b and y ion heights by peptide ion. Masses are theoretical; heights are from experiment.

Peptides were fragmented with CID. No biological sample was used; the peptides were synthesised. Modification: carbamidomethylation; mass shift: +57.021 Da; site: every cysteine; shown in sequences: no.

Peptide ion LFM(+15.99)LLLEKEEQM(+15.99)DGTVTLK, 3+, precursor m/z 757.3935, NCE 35
1537.764 1 (b12)
1390.729 2 (b11)
1266.588 2 (y11)
1262.670 8 (b10)
1137.546 4 (y10)
1133.627 7 (b9)
1079.045 7 (y18++)
1008.503 8 (y9)
1005.992 72 (b17++)
955.468 2 (b16++)
931.993 57 (y16++)
905.934 5 (b15++)
880.444 14 (y8)
876.490 23 (b7)
875.451 49 (y15++)
826.899 5 (b13++)
818.909 100 (y14++)
769.386 2 (b12++)
762.367 3 (y13++)
747.447 30 (b6)
733.409 14 (y7)
697.845 25 (y12++)
695.868 15 (b11++)
634.363 36 (b5)
633.798 3 (y11++)
631.839 5 (b10++)
618.382 17 (y6)
569.276 5 (y10++)
567.317 3 (b9++)
561.361 6 (y5)
521.279 11 (b4)
460.313 4 (y4)
440.726 3 (y8++)
408.195 14 (b3)
367.208 1 (y7++)
361.245 6 (y3)
281.184 1 (y5++)
261.160 6 (b2)
260.197 3 (y2)

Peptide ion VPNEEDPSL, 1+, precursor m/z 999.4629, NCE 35
900.395 8 (y8)
868.368 8 (b8)
803.342 2 (y7)
781.336 1 (b7)
689.299 1 (y6)
684.284 100 (b6)
569.257 9 (b5)
560.256 1 (y5)
440.214 5 (b4)
431.214 2 (y4)
316.187 2 (y3)
311.171 1 (b3)

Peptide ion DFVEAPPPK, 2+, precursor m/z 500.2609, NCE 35
884.488 1 (y8)
853.409 1 (b8)
756.356 3 (b7)
737.419 97 (y7)
659.304 6 (b6)
638.351 100 (y6)
562.251 44 (b5)
509.308 29 (y5)
491.214 36 (b4)
442.747 1 (y8++)
438.271 66 (y4)
369.213 23 (y7++)
362.171 41 (b3)
341.218 8 (y3)
319.679 1 (y6++)
263.103 61 (b2)
255.158 1 (y5++)
244.166 2 (y2)
147.113 1 (y1)

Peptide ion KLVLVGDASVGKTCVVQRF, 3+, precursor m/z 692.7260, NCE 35
1626.925 1 (b16)
1622.832 1 (y15)
1527.856 1 (b15)
1523.763 1 (y14)
1351.715 1 (y12)
1280.678 1 (y11)
1268.757 1 (b13)
1193.646 1 (y10)
1167.710 3 (b12)
1094.578 10 (y9)
1039.615 5 (b11)
1037.556 1 (y8)
982.593 5 (b10)
974.538 73 (y18++)
956.046 75 (b18++)
917.996 100 (y17++)
909.461 24 (y7)
883.525 3 (b9)
868.462 59 (y16++)
813.966 4 (b16++)
811.920 62 (y15++)
808.413 11 (y6)
796.493 3 (b8)
764.432 5 (b15++)
762.385 55 (y14++)
733.875 6 (y13++)
725.456 7 (b7)
676.361 28 (y12++)
648.383 8 (y5)
640.843 5 (y11++)
634.882 4 (b13++)
610.429 35 (b6)
597.327 4 (y10++)
584.358 2 (b12++)
553.407 15 (b5)
549.314 10 (y4)
547.792 6 (y9++)
520.311 3 (b11++)
519.282 4 (y8++)
455.234 5 (y7++)
454.339 9 (b4)
450.246 4 (y3)
442.266 1 (b9++)
363.231 1 (b7++)
341.255 4 (b3)
322.187 3 (y2)
277.207 2 (b5++)
275.161 1 (y4++)
242.186 2 (b2)

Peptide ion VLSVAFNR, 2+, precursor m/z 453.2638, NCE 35
806.452 2 (y7)
731.409 1 (b7)
693.368 100 (y6)
617.366 1 (b6)
606.336 11 (y5)
507.267 32 (y4)
470.297 6 (b5)
436.230 23 (y3)
403.730 2 (y7++)
399.260 4 (b4)
347.188 4 (y6++)
303.672 1 (y5++)
300.192 7 (b3)
289.162 3 (y2)
254.137 1 (y4++)
213.160 29 (b2)
175.119 1 (y1)

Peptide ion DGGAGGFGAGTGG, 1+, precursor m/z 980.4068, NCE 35
905.375 65 (b12)
865.380 14 (y12)
848.353 100 (b11)
808.358 33 (y11)
751.337 16 (y10)
747.306 28 (b10)
690.284 88 (b9)
680.300 52 (y9)
623.278 20 (y8)
619.247 19 (b8)
566.257 24 (y7)
562.226 29 (b7)
419.188 25 (y6)
415.157 1 (b6)
362.167 2 (y5)
358.136 1 (b5)
301.114 1 (b4)
291.130 1 (y4)

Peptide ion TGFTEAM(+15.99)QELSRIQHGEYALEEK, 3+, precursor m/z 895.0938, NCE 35
1802.849 1 (b16)
1745.828 1 (b15)
1672.865 1 (y14)
1608.769 6 (b14)
1559.781 2 (y13)
1480.710 6 (b13)
1472.749 1 (y12)
1367.626 4 (b12)
1316.648 6 (y11)
1291.613 11 (y22++)
1269.084 32 (b22++)
1263.103 4 (y21++)
1211.525 11 (b11)
1204.563 100 (b21++)
1203.564 22 (y10)
1189.568 73 (y20++)
1140.042 50 (b20++)
1139.044 31 (y19++)
1124.493 9 (b10)
1083.500 14 (b19++)
1075.505 73 (y9)
1074.523 84 (y18++)
1047.981 14 (b18++)
1039.005 19 (y17++)
1011.409 18 (b9)
966.449 23 (b17++)
938.447 60 (y8)
901.458 4 (y15++)
881.425 17 (y7)
836.936 27 (y14++)
804.888 36 (b14++)
780.394 42 (y13++)
754.308 6 (b7)
752.383 15 (y6)
736.878 27 (y12++)
607.272 10 (b6)
602.286 7 (y10++)
589.319 14 (y5)
538.256 16 (y9++)
536.235 8 (b5)
518.282 10 (y4)
441.216 1 (y7++)
407.193 8 (b4)
405.198 5 (y3)
306.145 6 (b3)
295.163 1 (y5++)
276.155 5 (y2)

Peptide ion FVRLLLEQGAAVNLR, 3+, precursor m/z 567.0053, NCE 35
1411.806 1 (b13)
1198.694 1 (b11)
1127.657 1 (b10)
1070.595 1 (y10)
1056.620 3 (b9)
999.599 6 (b8)
957.511 3 (y9)
871.540 29 (b7)
828.469 15 (y8)
776.470 3 (y14++)
762.948 8 (b14++)
742.497 27 (b6)
726.936 23 (y13++)
706.406 10 (b13++)
700.410 78 (y7)
649.385 36 (b12++)
648.885 3 (y12++)
643.389 32 (y6)
629.413 24 (b5)
599.851 87 (b11++)
592.343 5 (y11++)
572.352 47 (y5)
535.801 17 (y10++)
528.814 61 (b9++)
516.329 4 (b4)
501.314 100 (y4)
500.303 71 (b8++)
479.259 12 (y9++)
436.274 22 (b7++)
414.738 25 (y8++)
403.245 15 (b3)
402.246 50 (y3)
371.752 9 (b6++)
350.709 5 (y7++)
322.198 6 (y6++)
315.210 1 (b5++)
288.203 8 (y2)
286.679 4 (y5++)
251.161 1 (y4++)
247.144 2 (b2)
202.126 1 (b3++)
201.627 2 (y3++)
175.119 3 (y1)

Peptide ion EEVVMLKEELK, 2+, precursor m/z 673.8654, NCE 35
1217.681 1 (y10)
1200.618 21 (b10)
1088.638 38 (y9)
1087.534 65 (b9)
989.570 63 (y8)
958.491 11 (b8)
890.502 100 (y7)
829.449 7 (b7)
759.461 54 (y6)
701.354 13 (b6)
646.377 46 (y5)
609.344 21 (y10++)
600.813 2 (b10++)
588.270 8 (b5)
544.823 76 (y9++)
518.282 29 (y4)
495.289 19 (y8++)
457.229 8 (b4)
445.754 5 (y7++)
415.228 1 (b7++)
389.239 6 (y3)
358.161 18 (b3)
260.197 33 (y2)
259.092 15 (b2)

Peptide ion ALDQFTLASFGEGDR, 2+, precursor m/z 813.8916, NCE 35
1452.664 3 (b14)
1442.655 3 (y13)
1337.637 2 (b13)
1327.628 2 (y12)
1280.616 9 (b12)
1199.569 16 (y11)
1151.573 5 (b11)
1094.552 8 (b10)
1052.501 47 (y10)
951.453 30 (y9)
947.483 14 (b9)
860.451 34 (b8)
838.369 84 (y8)
789.414 30 (b7)
778.373 1 (y14++)
767.332 100 (y7)
721.831 6 (y13++)
680.300 36 (y6)
676.330 15 (b6)
664.318 5 (y12++)
600.288 1 (y11++)
575.282 13 (b5)
533.231 43 (y5)
476.230 11 (y9++)
476.210 11 (y4)
428.214 3 (b4)
384.170 1 (y7++)
347.167 11 (y3)
300.155 3 (b3)
290.146 1 (y2)

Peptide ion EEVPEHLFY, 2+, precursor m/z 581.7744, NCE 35
981.468 13 (b8)
904.456 10 (y7)
834.399 4 (b7)
805.388 100 (y6)
721.315 1 (b6)
708.335 2 (y5)
579.293 1 (y4)
517.253 1 (y8++)
491.237 13 (b8++)
455.214 1 (b4)
452.732 8 (y7++)
442.234 2 (y3)
417.703 1 (b7++)
403.198 66 (y6++)
361.161 1 (b6++)
358.161 10 (b3)
354.671 1 (y5++)
329.150 9 (y2)
259.092 10 (b2)
182.081 20 (y1)

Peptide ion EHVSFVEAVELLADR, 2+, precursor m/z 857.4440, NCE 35
1584.838 1 (y14)
1539.769 4 (b14)
1447.779 39 (y13)
1424.742 4 (b13)
1353.705 13 (b12)
1348.711 94 (y12)
1261.679 34 (y11)
1240.621 12 (b11)
1127.537 11 (b10)
1114.610 82 (y10)
1015.542 100 (y9)
998.494 27 (b9)
899.426 16 (b8)
886.499 55 (y8)
828.389 11 (b7)
815.462 33 (y7)
716.394 50 (y6)
712.875 1 (b13++)
699.346 28 (b6)
674.859 1 (y12++)
631.343 1 (y11++)
620.814 1 (b11++)
600.278 11 (b5)
587.351 24 (y5)
564.272 30 (b10++)
508.275 1 (y9++)
474.267 19 (y4)
453.209 5 (b4)
450.217 1 (b8++)
414.698 1 (b7++)
408.235 1 (y7++)
366.177 27 (b3)
361.183 17 (y3)
290.146 3 (y2)
267.109 12 (b2)

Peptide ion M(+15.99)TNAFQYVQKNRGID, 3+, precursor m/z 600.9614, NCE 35
1099.488 1 (b9)
1092.580 1 (y9)
971.429 100 (b8)
929.516 2 (y8)
872.361 2 (b7)
834.420 20 (b14++)
830.448 2 (y7)
827.421 9 (y14++)
777.878 32 (b13++)
776.897 20 (y13++)
749.367 5 (b12++)
719.875 26 (y12++)
709.297 6 (b6)
702.389 3 (y6)
684.357 18 (y11++)
671.316 3 (b11++)
614.295 5 (b10++)
610.823 4 (y10++)
581.239 24 (b5)
574.294 28 (y5)
465.262 5 (y8++)
460.251 6 (y4)
434.170 9 (b4)
363.133 2 (b3)
304.150 2 (y3)
249.090 6 (b2)
247.129 5 (y2)

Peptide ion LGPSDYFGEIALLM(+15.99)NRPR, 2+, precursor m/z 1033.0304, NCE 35
1890.942 2 (b17)
1793.889 7 (b16)
1710.863 1 (y14)
1637.788 2 (b15)
1595.836 4 (y13)
1523.745 3 (b14)
1432.773 1 (y12)
1376.710 86 (b13)
1263.626 14 (b12)
1228.683 5 (y10)
1150.542 7 (b11)
1099.641 18 (y9)
1079.504 18 (b10)
986.556 17 (y8)
976.488 34 (y17++)
966.420 24 (b9)
947.978 24 (y16++)
945.975 9 (b17++)
899.451 16 (y15++)
855.935 14 (y14++)
802.435 6 (y6)
798.422 100 (y13++)
780.356 8 (b7)
716.890 3 (y12++)
689.351 24 (y5)
643.356 8 (y11++)
633.288 6 (b6)
614.845 4 (y10++)
550.324 3 (y9++)
542.316 8 (y4)
470.225 9 (b5)
428.273 5 (y3)
355.198 2 (b4)